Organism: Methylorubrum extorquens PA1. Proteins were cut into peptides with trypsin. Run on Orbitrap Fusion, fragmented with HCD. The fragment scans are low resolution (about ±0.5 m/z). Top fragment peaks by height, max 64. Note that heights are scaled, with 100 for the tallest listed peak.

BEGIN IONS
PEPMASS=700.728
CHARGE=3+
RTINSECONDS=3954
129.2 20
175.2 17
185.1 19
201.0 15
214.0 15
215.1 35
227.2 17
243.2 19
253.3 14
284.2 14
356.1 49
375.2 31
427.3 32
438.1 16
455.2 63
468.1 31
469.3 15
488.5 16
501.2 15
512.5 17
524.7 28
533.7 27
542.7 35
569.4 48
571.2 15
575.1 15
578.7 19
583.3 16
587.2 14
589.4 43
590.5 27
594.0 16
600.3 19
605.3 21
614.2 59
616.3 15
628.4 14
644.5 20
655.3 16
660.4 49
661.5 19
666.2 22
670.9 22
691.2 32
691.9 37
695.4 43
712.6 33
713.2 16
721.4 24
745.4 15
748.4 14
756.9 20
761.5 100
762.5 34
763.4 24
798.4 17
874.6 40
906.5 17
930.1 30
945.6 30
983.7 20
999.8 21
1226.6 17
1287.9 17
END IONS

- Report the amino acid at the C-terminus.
  Arginine (R).

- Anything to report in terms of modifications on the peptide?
  No, none to report.

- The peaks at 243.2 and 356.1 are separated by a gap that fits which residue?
  With a residue mass of 113.1, leucine or isoleucine (L/I) matches the gap of 112.9.

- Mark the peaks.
  175.2 = y1, 215.1 = a2, 243.2 = b2, 356.1 = b3, 375.2 = y3, 438.1 = y8(2+), 542.7 = b10(2+), 569.4 = b11-H2O(2+), 578.7 = b11(2+), 589.4 = y5, 594.0 = y12-H2O(2+), 614.2 = b12(2+), 644.5 = y13-H2O(2+), 660.4 = y6, 661.5 = y6 M+1, 670.9 = b13(2+), 756.9 = b15(2+), 761.5 = y7, 762.5 = y7 M+1, 874.6 = y8, 945.6 = y9, 983.7 = b9, 1226.6 = b12

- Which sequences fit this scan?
  LELRPGETSTAAITATLVTR (secure, 99%)

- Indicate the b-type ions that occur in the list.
  b2, b3, b9, b10, b11, b12, b13 and b15.

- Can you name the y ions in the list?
  y1, y3, y5, y6, y7, y8 and y9.

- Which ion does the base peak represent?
  That peak, m/z 761.5, is y7: the last 7 residues (TATLVTR), charge 1+.

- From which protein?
  Putative periplasmic glucan biosynthesis protein (Tat pathway signal) (TK0001_1868, A0A2N9AMU5), residues 262 to 281 (not unique: other genes encoding it, 2).